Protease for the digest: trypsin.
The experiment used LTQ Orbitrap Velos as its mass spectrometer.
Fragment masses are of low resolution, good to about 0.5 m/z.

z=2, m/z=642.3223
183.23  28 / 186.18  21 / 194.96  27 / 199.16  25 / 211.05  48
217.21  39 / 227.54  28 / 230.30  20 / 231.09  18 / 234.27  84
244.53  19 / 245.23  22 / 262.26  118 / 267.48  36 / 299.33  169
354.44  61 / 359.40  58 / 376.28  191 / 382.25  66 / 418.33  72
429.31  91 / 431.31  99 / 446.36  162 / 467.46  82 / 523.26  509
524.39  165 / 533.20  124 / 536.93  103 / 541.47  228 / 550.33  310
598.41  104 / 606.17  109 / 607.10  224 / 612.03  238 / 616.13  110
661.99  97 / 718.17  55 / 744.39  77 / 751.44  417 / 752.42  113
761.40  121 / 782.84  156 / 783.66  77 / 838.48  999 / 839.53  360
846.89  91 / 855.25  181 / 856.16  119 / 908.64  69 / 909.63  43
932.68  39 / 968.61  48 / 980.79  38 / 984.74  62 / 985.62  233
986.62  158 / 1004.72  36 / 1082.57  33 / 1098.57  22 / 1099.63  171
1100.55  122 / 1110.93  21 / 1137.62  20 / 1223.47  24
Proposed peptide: ALNFSDLFNSR
Estimated confidence: 99%
Close rivals: none found
PTMs: none
Formula: C57H86N16O18
Calculated monoisotopic mass: 1282.6306 Da
Share of listed intensity explained: 68%
Backbone bonds with an ion: 8 of 10
Order not shown by the fragments: D6-L7, S10-R11
Annotation:
183.23  28 <?> / 186.18  21 <?> / 194.96  27 <?> / 199.16  25 <?> / 211.05  48 <?>
217.21  39 <?> / 227.54  28 <?> / 230.30  20 <?> / 231.09  18 <?> / 234.27  84 <?>
244.53  19 <?> / 245.23  22 <y2-NH3> / 262.26  118 <y2> / 267.48  36 <?> / 299.33  169 <b3>
354.44  61 <?> / 359.40  58 <y3-NH3> / 376.28  191 <y3> / 382.25  66 <?> / 418.33  72 <a4>
429.31  91 <b4-NH3> / 431.31  99 <?> / 446.36  162 <b4> / 467.46  82 <?> / 523.26  509 <y4>
524.39  165 <y4 isotope> / 533.20  124 <?> / 536.93  103 <?> / 541.47  228 <y9-H2O^2> / 550.33  310 <y9^2>
598.41  104 <?> / 606.17  109 <?> / 607.10  224 <y10^2> / 612.03  238 <?> / 616.13  110 <?>
661.99  97 <?> / 718.17  55 <?> / 744.39  77 <b7-NH3> / 751.44  417 <y6> / 752.42  113 <y6 isotope>
761.40  121 <b7> / 782.84  156 <?> / 783.66  77 <?> / 838.48  999 <y7> / 839.53  360 <y7 isotope>
846.89  91 <?> / 855.25  181 <?> / 856.16  119 <?> / 908.64  69 <b8> / 909.63  43 <b8 isotope>
932.68  39 <?> / 968.61  48 <y8-NH3> / 980.79  38 <?> / 984.74  62 <?> / 985.62  233 <y8>
986.62  158 <y8 isotope> / 1004.72  36 <b9-H2O> / 1082.57  33 <y9-NH3> / 1098.57  22 <?> / 1099.63  171 <y9>
1100.55  122 <y9 isotope> / 1110.93  21 <?> / 1137.62  20 <?> / 1223.47  24 <?>